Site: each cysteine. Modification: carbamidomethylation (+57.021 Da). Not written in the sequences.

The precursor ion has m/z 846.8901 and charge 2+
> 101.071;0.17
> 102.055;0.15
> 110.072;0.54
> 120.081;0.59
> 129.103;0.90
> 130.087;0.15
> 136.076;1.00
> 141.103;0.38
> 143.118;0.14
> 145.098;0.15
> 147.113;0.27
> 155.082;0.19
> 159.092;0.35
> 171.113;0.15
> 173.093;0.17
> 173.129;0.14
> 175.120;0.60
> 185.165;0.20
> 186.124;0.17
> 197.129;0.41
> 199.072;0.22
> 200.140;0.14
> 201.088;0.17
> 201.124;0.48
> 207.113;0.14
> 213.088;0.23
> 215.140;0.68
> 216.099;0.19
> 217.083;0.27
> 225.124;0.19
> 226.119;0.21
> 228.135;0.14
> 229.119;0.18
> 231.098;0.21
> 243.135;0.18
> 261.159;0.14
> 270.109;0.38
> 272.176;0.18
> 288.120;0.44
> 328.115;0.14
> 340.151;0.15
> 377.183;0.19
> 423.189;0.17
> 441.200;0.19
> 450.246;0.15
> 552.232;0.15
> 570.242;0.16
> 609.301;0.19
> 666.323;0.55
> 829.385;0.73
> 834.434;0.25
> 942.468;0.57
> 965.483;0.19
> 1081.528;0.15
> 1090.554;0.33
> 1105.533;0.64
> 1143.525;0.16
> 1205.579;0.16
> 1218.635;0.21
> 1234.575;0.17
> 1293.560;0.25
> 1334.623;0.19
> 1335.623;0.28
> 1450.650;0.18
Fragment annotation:
175.120  y1
450.246  y3
666.323  y5
829.385  y6
942.468  y7
1105.533  y8
1234.575  y9
1335.623  y10
1450.650  y11
243.135  b2
225.124  b2-H2O
340.151  b3-H2O
441.200  b4-H2O
570.242  b5-H2O
102.055  a1
215.140  a2
101.071  immonium Q
120.081  immonium F
136.076  immonium Y
Rank 1: EIDTEYLYSEQFR [99%]
Modifications: none | Calculated monoisotopic mass: 1691.7679 Da | Bonds covered: 9 of 12 | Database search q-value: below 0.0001 | Precursor neutral mass: 1691.766 Da | Order taken from the database: E1-I2, S9-E10, Q11-F12
Likely also present: IWDSHVVQHVEDGPEQLYIDR [z=3] - b8 965.483, y9 1090.554, y10 1205.579, y11 1334.623

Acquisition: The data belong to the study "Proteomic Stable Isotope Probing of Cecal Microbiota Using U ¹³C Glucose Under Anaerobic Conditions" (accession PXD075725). The sample: organism: mouse cecal microbiota; treatment: 100% U-13C glucose labelling; medium: deoxygenated M9 medium with 0.3 g/L sodium thioglycolate; setting: anaerobic incubation. Digest: trypsin. Mass spectrometer Orbitrap Fusion Lumos, fragmentation HCD.